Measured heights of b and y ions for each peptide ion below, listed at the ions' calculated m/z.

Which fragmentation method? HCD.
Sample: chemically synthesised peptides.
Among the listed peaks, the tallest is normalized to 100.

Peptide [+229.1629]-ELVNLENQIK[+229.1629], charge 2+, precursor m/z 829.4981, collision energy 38
359.2128: 100 "b(1)"
376.2757: 79 "y(1)"
472.2969: 86 "b(2)"
489.3598: 28 "y(2)"
571.3653: 52 "b(3)"
617.4184: 13 "y(3)"
685.4082: 56 "b(4)"
731.4613: 28 "y(4)"
798.4922: 25 "b(5)"
860.5039: 17 "y(5)"
927.5349: 23 "b(6)"
973.5880: 11 "y(6)"
1041.5778: 12 "b(7)"
1087.6309: 17 "y(7)"
1169.6364: 13 "b(8)"
1186.6993: 7 "y(8)"
1282.7205: 4 "b(9)"
1299.7833: 5 "y(9)"

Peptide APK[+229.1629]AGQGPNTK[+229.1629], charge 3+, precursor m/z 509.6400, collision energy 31
169.0972: 9 "b(2)"
263.6812: 23 "b(3)^2+"
299.1997: 9 "b(4)^2+"
327.7104: 7 "b(5)^2+"
344.7132: 83 "y(4)^2+"
373.2239: 44 "y(5)^2+"
376.2757: 55 "y(1)"
391.7397: 37 "b(6)^2+"
420.2505: 22 "b(7)^2+"
437.2532: 5 "y(6)^2+"
477.3234: 58 "y(2)"
501.2825: 11 "y(8)^2+"
525.7983: 7 "b(9)^2+"
526.3550: 27 "b(3)"
591.3663: 41 "y(3)"
597.3922: 15 "b(4)"
654.4136: 30 "b(5)"
679.9114: 15 "y(9)^2+"
688.4191: 82 "y(4)"
728.4378: 13 "y(10)^2+"
745.4406: 100 "y(5)"
782.4722: 54 "b(6)"
839.4937: 42 "b(7)"
873.4991: 7 "y(6)"

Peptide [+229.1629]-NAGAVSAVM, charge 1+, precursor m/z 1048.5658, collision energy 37
344.2131: 35 "b(1)"
415.2502: 21 "b(2)"
472.2717: 62 "b(3)"
543.3088: 100 "b(4)"
642.3773: 48 "b(5)"
729.4092: 59 "b(6)"
800.4464: 20 "b(7)"
899.5148: 7 "b(8)"